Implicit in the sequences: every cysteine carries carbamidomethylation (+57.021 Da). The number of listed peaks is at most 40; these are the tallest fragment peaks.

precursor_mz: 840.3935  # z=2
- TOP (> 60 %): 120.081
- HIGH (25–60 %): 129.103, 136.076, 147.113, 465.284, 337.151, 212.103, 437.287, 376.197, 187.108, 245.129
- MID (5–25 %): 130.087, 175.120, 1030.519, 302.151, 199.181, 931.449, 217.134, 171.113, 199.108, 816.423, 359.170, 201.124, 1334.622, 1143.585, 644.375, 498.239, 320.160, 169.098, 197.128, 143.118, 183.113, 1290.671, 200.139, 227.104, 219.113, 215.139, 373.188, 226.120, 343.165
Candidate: FPTPNSFEYVYGMK, high
Formula: C80H110N16O22S
Matched intensity: 38%
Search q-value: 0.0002
Taxon: Caenorhabditis elegans
Neutral mass: 1678.772 Da
Interpreted peaks: 120.081 = immonium F | 129.103 = y1-H2O | 130.087 = y1-NH3 | 136.076 = immonium Y | 147.113 = y1 | 217.134 = a2 | 245.129 = b2 | 320.160 = internal-VYG | 498.239 = y4 | 1334.622 = y11

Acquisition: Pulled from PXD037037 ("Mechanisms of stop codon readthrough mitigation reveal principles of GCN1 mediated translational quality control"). The study's record names Caenorhabditis elegans and Homo sapiens. Digested with trypsin. Spectra were recorded on Q Exactive HF using HCD fragmentation.